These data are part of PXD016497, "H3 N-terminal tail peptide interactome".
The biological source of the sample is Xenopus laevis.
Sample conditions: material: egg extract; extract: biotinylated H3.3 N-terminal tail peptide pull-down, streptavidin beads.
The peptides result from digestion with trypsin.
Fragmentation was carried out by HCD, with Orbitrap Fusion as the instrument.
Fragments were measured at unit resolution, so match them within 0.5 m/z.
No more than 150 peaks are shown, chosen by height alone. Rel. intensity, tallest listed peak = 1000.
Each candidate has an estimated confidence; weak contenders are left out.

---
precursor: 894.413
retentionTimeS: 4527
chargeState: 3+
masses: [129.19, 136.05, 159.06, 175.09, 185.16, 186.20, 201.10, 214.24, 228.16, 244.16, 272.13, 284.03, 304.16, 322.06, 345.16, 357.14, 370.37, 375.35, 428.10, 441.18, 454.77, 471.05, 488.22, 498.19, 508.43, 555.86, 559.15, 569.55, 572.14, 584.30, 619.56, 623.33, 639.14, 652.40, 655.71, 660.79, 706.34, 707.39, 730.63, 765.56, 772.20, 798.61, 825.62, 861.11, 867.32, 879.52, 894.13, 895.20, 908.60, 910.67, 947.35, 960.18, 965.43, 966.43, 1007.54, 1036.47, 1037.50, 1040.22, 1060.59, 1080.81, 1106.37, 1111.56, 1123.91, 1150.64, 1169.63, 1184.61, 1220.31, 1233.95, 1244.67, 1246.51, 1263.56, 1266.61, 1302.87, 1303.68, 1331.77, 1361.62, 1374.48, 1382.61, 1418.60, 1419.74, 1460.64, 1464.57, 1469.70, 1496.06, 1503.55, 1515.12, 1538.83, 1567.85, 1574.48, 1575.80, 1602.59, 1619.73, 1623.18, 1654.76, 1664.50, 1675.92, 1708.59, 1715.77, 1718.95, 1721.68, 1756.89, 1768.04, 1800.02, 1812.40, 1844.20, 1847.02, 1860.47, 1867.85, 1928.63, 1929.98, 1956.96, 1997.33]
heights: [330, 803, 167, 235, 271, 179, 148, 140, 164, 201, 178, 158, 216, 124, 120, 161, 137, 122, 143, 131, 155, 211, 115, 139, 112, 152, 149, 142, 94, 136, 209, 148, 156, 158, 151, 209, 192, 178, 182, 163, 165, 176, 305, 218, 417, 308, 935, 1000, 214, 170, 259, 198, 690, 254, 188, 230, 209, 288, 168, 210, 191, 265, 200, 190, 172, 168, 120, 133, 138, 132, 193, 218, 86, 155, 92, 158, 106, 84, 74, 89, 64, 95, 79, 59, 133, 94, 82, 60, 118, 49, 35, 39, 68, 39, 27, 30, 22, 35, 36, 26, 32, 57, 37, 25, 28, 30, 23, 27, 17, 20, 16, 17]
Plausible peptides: {"GTYFQGNSITDYALNAGTTSMNAQR": "near certain"}
PTMs: none; Molecular formula: C113H173N33O41S; Monoisotopic mass: 2680.2187 Da; Matched intensity: 24%; Cleavages seen: 11 of 24; Taxon: Xenopus laevis; Order not fixed by the main ion series: G1-T2, F4-D11, Y12-A13, S20-M21, N22-Q24
Identified fragments: 136.05 [immonium Y]; 159.06 [b(2)]; 175.09 [y(1)]; 304.16 [b(3)-H2O]; 322.06 [b(3)]; 357.14 [y(3)-NH3]; 441.18 [a(4)]; 454.77 [y(8)^2+]; 488.22 [y(4)]; 623.33 [y(12)-H2O^2+]; 706.34 [y(6)]; 965.43 [y(9)]; 966.43 [y(9) 13C]; 1036.47 [y(10)]; 1150.64 [y(11)]; 1184.61 [b(11)]; 1263.56 [y(12)]; 1303.68 [y(24)-H2O^2+]; 1418.60 [b(13)]